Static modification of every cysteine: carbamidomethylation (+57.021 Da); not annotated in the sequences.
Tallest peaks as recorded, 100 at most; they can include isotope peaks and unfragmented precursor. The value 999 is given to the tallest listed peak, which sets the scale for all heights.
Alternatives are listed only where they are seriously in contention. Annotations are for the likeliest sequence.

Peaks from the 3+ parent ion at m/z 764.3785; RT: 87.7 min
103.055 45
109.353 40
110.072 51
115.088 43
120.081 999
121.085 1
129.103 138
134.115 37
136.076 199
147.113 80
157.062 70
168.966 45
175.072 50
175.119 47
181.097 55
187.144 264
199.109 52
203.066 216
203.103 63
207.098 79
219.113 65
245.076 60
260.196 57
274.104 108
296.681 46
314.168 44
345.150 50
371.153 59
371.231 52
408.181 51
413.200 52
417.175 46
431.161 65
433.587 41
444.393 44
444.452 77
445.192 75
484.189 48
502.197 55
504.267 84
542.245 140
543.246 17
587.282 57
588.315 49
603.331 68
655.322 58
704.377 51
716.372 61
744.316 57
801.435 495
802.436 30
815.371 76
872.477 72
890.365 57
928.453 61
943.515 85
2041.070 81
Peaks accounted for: 147.113 y1, 260.196 y2, 504.267 y4, 603.331 y5, 704.377 y6, 801.435 y7, 872.477 y8, 943.515 y9, 203.066 b2, 274.104 b3, 371.153 b4, 502.197 b5, 129.103 y1-H2O, 371.231 y3-H2O, 484.189 b5-H2O, 175.072 a2, 181.097 int. PT-H2O, 199.109 int. PT, 219.113 int. FA, 245.076 int. DE, 314.168 int. ALE, 413.200 int. PTVD, 431.161 int. PMSD, 445.192 int. TVDE, 542.245 int. PTVDE, 120.081 imm(F), 121.085 imm(F) iso1, 543.246 int. PTVDE iso1, 802.436 y7 iso1
Sequence: SDAPMSDALEALFAAPTVDELK
Confidence in the match: 99%
Modifications: none
Molecular formula: C100H159N23O36S
Calculated monoisotopic mass: 2290.1039 Da
Intensity explained: 64%
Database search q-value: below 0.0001
Measured neutral mass: 2290.114 Da
Order not fixed by the main ion series: S1-D2, S6-F13, D19-E20

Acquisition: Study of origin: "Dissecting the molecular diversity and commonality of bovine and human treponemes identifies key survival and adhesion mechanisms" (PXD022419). The sample: material: cell pellet. Protease for the digest: trypsin. Instrument: Q Exactive.